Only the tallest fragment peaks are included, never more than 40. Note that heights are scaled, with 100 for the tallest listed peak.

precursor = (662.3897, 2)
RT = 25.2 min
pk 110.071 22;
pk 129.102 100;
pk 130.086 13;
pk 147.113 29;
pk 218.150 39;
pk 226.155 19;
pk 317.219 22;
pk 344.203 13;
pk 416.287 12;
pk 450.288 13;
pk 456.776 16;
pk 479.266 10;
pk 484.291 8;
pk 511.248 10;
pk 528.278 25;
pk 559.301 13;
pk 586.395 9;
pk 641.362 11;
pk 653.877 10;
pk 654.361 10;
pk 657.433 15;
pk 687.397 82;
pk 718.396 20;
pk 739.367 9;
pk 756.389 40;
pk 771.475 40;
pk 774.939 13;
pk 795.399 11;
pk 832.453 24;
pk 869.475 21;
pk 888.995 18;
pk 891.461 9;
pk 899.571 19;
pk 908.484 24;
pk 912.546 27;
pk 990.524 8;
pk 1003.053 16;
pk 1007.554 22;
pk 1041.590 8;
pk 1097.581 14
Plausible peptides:
1. [-17.0265]-QEALKNAGIVVAK (prob. 99%)
Modified residues: cyclisation to pyroglutamate on the N-terminus
Intensity explained: 47%
Protein: Succinate--CoA ligase [ADP-forming] subunit alpha (sucD, B2UMH4)
Residues: 265-277
Species: Akkermansia muciniphila
Order not fixed by the main ion series: Q1-L4
Fragment assignments: y1-H2O (129.102), y1-NH3 (130.086), y1 (147.113), y2 (218.150), y3 (317.219), y4 (416.287), y9^2 (450.288), y6 (586.395), parent-NH3^2 (653.877), y7 (657.433), y8 (771.475), b8 (795.399), b9-NH3 (891.461), y9 (899.571), b9 (908.484), b10-NH3 (990.524), b10 (1007.554)
Further peaks fit a co-eluting peptide: KGENVIDILDLHEKEPKPVRGMK (4+), giving b5 (528.278), b6 (641.362), y6 (687.397), b7 (756.389), b8 (869.475), y8 (912.546), y9 (1041.590), b10 (1097.581)

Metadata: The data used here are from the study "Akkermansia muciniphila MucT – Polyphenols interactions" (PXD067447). Biological source: Akkermansia muciniphila ATCC BAA-835. The sample: strain: MucT (ATCC BAA-835); material: cells; medium: basal medium; treatment: vehicle control; time: 12 h. The enzyme used for digestion was trypsin. MS/MS on Orbitrap Exploris 480, fragmentation by HCD.